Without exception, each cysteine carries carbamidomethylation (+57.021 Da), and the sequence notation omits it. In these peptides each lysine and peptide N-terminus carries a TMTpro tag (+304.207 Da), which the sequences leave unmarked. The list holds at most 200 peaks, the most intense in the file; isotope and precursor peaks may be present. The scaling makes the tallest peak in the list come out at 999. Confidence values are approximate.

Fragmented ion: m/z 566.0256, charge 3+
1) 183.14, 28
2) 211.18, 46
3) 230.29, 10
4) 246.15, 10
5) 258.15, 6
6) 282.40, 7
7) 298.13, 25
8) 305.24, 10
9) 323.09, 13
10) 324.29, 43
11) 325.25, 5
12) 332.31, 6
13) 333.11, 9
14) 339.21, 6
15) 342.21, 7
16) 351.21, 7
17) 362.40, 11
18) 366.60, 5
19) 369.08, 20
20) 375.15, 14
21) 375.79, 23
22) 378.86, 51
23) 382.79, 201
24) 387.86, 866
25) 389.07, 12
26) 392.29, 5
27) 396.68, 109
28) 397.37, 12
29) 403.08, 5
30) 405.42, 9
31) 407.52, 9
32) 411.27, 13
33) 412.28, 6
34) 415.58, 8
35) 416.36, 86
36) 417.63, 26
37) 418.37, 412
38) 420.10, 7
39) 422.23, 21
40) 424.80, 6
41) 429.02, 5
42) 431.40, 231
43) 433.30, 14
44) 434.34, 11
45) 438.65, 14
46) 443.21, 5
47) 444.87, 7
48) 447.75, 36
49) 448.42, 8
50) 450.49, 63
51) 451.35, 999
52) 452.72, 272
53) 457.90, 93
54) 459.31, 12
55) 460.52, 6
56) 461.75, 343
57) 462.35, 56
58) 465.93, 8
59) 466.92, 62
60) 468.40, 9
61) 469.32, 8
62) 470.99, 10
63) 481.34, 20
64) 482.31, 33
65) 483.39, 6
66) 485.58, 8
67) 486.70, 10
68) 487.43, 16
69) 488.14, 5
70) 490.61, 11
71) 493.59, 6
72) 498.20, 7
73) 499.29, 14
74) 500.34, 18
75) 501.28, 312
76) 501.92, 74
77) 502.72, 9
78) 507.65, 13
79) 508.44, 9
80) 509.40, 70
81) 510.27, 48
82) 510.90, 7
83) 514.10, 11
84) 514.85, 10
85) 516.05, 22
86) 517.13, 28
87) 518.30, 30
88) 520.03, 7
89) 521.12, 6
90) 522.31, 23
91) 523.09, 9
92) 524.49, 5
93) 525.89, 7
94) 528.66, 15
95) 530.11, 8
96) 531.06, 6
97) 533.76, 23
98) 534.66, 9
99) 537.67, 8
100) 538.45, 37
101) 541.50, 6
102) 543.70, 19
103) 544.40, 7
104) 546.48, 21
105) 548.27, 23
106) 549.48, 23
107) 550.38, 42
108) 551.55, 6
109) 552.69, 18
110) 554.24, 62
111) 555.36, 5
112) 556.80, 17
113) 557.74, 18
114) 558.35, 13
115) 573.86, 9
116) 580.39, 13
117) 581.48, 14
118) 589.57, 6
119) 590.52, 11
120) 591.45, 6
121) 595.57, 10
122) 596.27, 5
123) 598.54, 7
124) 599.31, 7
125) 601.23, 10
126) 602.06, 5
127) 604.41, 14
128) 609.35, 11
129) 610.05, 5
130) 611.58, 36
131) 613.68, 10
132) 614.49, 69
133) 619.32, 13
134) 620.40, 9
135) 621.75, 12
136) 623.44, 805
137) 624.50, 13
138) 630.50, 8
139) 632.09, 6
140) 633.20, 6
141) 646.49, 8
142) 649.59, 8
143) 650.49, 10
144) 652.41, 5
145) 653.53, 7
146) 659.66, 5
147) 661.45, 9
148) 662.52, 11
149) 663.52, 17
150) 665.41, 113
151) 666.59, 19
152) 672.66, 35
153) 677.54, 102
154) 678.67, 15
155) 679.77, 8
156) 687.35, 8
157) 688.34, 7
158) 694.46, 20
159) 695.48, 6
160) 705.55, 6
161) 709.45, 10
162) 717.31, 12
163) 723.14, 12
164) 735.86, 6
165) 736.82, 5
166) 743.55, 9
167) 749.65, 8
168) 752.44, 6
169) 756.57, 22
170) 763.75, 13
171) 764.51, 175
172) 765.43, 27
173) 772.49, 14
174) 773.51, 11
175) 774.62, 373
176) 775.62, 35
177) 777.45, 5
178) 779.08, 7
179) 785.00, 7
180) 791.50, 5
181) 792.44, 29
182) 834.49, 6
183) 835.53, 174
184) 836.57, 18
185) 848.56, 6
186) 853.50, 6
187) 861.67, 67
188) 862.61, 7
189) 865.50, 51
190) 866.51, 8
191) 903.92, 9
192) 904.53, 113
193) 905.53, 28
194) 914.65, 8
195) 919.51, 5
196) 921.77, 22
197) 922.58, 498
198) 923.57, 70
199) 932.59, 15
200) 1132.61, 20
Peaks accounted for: 451.35 -> y1 +K | 677.54 -> y3 +LL | 774.62 -> y4 +P | 387.86 -> y4(2+) | 861.67 -> y5 +S | 431.40 -> y5(2+) | 466.92 -> y6(2+) +A | 518.30 -> b3 +GVG | 665.41 -> b4 +F | 764.51 -> b5 +V | 382.79 -> b5(2+) | 835.53 -> b6 +A | 418.37 -> b6(2+) | 922.58 -> b7 +S | 461.75 -> b7(2+) | 1132.61 -> b9 +PL | 623.44 -> b10(2+) +L | 546.48 -> y2-18 | 756.57 -> y4-18 | 457.90 -> y6-18(2+) | 904.53 -> b7-18 | 452.72 -> b7-18(2+) | 501.28 -> b8-18(2+) | 614.49 -> b10-18(2+) | 666.59 -> b4 isotope | 678.67 -> y3 isotope | 765.43 -> b5 isotope | 775.62 -> y4 isotope | 836.57 -> b6 isotope | 862.61 -> y5 isotope | 905.53 -> b7-18 isotope | 923.57 -> b7 isotope
Best candidate: GVGFVASPLLK
Certainty: almost certain
Modifications: only the fixed ones | Elemental formula: C68[13C]14H136N14[15N]4O19 | Calculated monoisotopic mass: 1695.0580 Da | Share of listed intensity explained: 72% | Cleavages seen: 8 of 10 | Source protein: Arylsulfatase B (ARSB, P15848) | Taxon: Homo sapiens

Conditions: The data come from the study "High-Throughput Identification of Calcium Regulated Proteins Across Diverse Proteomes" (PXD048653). Sample from Homo sapiens. Recorded for this sample: strain: HEK293T; material: cell lysate, soluble fraction after heating; treatment: thermal gradient 42-62 °C (PISA); fraction: 3. Digestion protease: trypsin. Setup: Orbitrap Eclipse, CID. Fragment tolerance: 0.5 m/z.